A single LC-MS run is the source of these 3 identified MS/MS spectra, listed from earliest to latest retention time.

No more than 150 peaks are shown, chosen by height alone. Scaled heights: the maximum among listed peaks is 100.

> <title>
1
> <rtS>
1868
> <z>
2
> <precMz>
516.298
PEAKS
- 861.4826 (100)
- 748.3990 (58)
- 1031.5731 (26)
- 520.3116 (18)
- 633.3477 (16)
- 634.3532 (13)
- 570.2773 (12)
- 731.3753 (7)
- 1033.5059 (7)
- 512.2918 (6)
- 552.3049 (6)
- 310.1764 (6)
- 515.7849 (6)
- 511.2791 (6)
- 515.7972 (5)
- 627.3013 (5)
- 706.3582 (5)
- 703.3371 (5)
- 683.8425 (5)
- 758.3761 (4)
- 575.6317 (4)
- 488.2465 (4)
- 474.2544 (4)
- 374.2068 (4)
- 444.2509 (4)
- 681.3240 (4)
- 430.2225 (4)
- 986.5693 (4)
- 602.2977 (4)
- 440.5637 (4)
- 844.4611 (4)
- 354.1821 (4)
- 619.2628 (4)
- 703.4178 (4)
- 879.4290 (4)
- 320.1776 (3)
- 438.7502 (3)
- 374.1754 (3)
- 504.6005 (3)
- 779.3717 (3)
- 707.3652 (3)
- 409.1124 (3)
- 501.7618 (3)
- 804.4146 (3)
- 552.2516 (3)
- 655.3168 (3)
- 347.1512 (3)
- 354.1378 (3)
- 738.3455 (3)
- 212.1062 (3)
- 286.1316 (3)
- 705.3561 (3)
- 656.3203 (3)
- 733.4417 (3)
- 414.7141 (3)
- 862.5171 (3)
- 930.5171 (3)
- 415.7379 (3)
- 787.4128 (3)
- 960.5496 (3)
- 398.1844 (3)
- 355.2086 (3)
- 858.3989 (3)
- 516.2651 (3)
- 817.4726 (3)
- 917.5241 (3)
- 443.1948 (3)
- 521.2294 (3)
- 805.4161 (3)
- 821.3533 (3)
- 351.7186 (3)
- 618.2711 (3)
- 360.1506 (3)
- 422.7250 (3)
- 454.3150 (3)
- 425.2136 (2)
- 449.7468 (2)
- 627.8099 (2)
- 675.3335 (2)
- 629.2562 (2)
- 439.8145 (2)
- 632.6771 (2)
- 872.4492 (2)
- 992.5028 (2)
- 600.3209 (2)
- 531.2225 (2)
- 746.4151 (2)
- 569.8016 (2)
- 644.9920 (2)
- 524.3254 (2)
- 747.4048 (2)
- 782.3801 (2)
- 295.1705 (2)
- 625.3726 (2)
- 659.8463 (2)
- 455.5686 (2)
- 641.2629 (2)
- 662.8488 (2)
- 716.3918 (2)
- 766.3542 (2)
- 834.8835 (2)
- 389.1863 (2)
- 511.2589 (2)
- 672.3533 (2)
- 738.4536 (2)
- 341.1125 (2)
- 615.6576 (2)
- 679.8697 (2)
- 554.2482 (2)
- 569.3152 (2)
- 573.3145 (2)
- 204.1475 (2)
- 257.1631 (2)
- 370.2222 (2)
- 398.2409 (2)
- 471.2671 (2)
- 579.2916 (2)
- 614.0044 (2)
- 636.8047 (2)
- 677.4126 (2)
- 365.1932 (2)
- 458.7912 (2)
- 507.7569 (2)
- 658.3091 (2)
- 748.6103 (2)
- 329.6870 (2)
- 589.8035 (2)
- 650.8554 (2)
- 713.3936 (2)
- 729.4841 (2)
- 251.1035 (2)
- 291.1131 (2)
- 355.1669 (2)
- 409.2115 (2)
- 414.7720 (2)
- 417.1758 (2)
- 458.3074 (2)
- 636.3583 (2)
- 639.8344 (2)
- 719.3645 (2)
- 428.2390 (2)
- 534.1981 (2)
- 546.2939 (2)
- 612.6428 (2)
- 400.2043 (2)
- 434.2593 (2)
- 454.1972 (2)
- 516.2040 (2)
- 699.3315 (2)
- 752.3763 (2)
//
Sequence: AVINNPIYK
P(correct): 99%
Formula: C48H78N12O13 | Backbone bonds with an ion: 6 of 8 | Neutral mass: 1030.581 Da | Stretches of unproven order: P6-I7, Y8-K9
Peak identities:
  310.1764 y2 +YK
  520.3116 y4 +PI
  748.3990 y6 +NN
  861.4826 y7 +I
  960.5496 y8 +V
  398.2409 b4
  731.3753 y6-NH3
  844.4611 y7-NH3
  374.2068 internal PIY
  488.2465 internal NPIY

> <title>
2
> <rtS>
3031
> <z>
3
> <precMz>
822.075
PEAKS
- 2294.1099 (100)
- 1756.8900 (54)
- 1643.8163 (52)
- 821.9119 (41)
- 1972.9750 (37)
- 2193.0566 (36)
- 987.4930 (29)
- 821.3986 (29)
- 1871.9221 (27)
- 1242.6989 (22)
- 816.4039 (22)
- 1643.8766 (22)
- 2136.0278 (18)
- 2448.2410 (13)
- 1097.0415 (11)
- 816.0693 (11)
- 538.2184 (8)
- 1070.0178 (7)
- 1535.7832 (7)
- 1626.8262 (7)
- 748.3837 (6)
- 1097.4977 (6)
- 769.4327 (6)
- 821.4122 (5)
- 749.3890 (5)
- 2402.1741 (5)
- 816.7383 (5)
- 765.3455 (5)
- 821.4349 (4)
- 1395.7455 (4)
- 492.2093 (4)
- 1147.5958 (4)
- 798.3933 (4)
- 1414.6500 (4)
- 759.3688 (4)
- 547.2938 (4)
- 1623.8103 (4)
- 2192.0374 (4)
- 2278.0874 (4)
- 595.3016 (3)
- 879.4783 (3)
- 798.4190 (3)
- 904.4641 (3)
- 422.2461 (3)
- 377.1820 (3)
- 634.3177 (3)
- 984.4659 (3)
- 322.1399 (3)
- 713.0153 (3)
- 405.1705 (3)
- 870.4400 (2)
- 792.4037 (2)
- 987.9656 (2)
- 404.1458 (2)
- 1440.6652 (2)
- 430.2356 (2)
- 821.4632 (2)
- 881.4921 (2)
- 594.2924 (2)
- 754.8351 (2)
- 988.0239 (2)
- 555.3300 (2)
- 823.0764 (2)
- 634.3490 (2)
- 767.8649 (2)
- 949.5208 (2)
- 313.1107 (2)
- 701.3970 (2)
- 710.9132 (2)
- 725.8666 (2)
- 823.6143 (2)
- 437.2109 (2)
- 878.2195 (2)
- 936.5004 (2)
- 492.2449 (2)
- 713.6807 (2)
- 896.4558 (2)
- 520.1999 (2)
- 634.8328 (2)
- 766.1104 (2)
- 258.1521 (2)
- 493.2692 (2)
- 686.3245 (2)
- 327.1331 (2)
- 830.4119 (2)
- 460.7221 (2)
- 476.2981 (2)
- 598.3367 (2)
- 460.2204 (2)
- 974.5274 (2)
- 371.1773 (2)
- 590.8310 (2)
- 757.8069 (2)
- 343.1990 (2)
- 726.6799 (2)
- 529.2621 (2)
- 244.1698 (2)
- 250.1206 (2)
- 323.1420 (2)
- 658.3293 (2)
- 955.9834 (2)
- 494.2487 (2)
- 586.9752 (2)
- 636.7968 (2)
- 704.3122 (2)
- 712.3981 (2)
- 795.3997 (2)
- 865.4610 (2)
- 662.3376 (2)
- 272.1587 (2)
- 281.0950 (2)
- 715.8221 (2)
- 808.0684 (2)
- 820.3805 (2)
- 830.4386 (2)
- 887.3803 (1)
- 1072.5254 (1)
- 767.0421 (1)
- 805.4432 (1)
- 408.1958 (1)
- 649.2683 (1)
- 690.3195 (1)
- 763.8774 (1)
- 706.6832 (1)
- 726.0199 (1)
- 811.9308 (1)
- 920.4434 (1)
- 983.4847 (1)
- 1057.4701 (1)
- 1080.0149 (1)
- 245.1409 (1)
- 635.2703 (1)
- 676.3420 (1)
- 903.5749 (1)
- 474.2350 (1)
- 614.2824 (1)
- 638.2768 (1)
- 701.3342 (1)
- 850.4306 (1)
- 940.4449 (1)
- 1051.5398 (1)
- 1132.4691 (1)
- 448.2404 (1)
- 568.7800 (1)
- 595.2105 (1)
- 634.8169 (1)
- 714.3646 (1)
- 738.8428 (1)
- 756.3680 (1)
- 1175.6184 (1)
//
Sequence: AVTGYTDPYTGEQISLFQAM[Oxidation]KK
P(correct): 90%
Formula: C110H170N26O36S | Backbone bonds with an ion: 11 of 21 | Neutral mass: 2463.203 Da | Stretches of unproven order: Y9-T10, G11-S15, L16-A19, M20-K22
Peak identities:
  422.2461 y3 +M[Oxidation]KK
  881.4921 y7
  1395.7455 y12
  830.4119 y14++ +YT
  1756.8900 y15 +P
  1871.9221 y16 +D
  1972.9750 y17 +T
  2136.0278 y18 +Y
  2193.0566 y19 +G
  1097.0415 y19++
  2294.1099 y20 +T
  798.3933 y21+++ +V
  272.1587 b3 +AVT
  492.2449 b5 +GY
  870.4400 y15-NH3++
  474.2350 b5-H2O
  690.3195 b7-H2O
  244.1698 a3
  816.0693 precursor-H2O+++
  816.4039 precursor-NH3+++
  322.1399 internal TGY
  816.7383 precursor-NH3+++ isotope

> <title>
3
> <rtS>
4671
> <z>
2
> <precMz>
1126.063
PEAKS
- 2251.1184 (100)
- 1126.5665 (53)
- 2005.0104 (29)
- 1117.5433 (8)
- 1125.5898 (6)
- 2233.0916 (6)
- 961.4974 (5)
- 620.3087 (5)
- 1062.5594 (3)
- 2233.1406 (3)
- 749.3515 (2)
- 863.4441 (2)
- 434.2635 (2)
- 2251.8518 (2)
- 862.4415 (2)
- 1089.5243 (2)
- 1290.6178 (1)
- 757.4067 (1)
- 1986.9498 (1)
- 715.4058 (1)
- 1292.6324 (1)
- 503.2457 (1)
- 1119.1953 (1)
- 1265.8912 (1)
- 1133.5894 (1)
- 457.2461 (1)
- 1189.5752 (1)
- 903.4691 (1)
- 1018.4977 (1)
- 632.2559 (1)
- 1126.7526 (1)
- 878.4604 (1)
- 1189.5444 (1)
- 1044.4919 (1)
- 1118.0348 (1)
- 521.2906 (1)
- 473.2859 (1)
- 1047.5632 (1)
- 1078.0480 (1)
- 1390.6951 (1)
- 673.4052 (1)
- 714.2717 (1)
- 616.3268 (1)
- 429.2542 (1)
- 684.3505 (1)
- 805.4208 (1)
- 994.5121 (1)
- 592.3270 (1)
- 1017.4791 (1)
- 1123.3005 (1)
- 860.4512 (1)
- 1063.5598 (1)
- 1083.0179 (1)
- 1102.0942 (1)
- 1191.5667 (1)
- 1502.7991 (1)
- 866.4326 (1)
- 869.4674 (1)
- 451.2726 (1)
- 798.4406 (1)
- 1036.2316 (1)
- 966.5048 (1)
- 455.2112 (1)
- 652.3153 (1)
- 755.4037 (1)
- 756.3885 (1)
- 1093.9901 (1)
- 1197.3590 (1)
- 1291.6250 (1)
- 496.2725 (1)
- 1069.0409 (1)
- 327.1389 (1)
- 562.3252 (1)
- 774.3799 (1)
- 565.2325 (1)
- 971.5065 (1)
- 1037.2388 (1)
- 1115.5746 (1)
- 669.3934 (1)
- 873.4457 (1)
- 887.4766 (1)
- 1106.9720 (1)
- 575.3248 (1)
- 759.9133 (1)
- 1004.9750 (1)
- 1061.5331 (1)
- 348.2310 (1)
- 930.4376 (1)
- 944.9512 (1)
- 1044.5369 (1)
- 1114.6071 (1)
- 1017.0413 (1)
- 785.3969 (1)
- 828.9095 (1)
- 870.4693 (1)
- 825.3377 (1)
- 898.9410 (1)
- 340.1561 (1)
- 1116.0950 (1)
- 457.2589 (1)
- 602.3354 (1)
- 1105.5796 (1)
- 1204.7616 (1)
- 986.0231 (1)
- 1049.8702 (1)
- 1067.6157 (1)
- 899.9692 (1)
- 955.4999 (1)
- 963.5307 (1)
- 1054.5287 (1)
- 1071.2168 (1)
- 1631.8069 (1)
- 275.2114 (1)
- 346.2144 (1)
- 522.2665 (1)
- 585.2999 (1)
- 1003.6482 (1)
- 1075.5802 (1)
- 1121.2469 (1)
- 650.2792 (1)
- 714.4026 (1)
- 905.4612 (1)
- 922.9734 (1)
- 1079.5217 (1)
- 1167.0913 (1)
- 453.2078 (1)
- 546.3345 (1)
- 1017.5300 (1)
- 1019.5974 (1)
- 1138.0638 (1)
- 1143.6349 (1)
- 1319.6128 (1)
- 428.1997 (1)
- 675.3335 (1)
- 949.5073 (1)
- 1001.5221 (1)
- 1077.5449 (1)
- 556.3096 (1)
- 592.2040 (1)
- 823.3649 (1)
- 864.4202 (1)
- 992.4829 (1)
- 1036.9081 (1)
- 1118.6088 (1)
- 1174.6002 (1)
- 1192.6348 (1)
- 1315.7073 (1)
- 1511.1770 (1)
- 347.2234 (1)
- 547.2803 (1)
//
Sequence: VM[Oxidation]PLYELVTATDFAYSSTVK
P(correct): 90%
Formula: C103H159N21O33S | Backbone bonds with an ion: 12 of 19 | Neutral mass: 2250.111 Da | Stretches of unproven order: V1-M2, P3-L4, D12-A14, S17-K20
Peak identities:
  434.2635 y4
  521.2906 y5 +S
  684.3505 y6 +Y
  1017.4791 y9 +DFA
  1189.5752 y11 +AT
  1290.6178 y12 +T
  1631.8069 y15 +ELV
  2005.0104 y18 +PLY
  457.2461 b4
  620.3087 b5 +Y
  749.3515 b6 +E
  862.4415 b7 +L
  961.4974 b8 +V
  1062.5594 b9 +T
  1133.5894 b10 +A
  556.3096 b5-CH4SO
  798.4406 b7-CH4SO
  1044.5369 b9-H2O
  1115.5746 b10-H2O
  429.2542 a4
  1117.5433 precursor-NH3++
  2251.1184 precursor
  503.2457 internal PLYE
  715.4058 internal PLYELV
  1063.5598 b9 isotope
  1291.6250 y12 isotope

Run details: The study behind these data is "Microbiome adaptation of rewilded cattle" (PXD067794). Origin (species): Bos taurus. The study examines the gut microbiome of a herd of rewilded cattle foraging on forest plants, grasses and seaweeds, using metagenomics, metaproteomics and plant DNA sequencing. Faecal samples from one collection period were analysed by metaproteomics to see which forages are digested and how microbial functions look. Sample details: material: feces; setting: rewilded free-ranging herd, forest and coastal foraging; extract: microbial cell protein, in-gel tryptic digest. The protease here was trypsin. What were the spectra measured on? timsTOF Pro.